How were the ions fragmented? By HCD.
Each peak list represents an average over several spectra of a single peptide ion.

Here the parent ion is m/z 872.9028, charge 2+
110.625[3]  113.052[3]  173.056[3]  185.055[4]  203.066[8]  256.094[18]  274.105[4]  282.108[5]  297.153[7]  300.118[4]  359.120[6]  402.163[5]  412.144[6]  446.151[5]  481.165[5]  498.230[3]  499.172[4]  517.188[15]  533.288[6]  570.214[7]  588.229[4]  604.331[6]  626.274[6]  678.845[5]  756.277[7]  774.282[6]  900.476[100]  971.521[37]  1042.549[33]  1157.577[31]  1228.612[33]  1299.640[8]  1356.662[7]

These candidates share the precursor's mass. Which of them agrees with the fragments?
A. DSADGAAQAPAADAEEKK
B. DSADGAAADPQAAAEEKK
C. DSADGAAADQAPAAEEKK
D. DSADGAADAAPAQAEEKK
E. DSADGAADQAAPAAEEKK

D fits best.

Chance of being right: 99%
Peak annotations:
  173.06 internal DG
  185.06 b2-18
  203.07 b2
  256.09 b3-18
  274.11 b3
  297.15 internal PAQ
  446.15 b5
  499.17 b6-18
  517.19 b6
  533.29 y4
  570.21 b7-18
  588.23 b7
  604.33 y5
  626.27 internal PAQAEE
  678.85 y14(2+)
  756.28 b9-18
  774.28 b9
  900.48 y8
  971.52 y9
  1042.55 y10
  1157.58 y11
  1228.61 y12
  1299.64 y13
  1356.66 y14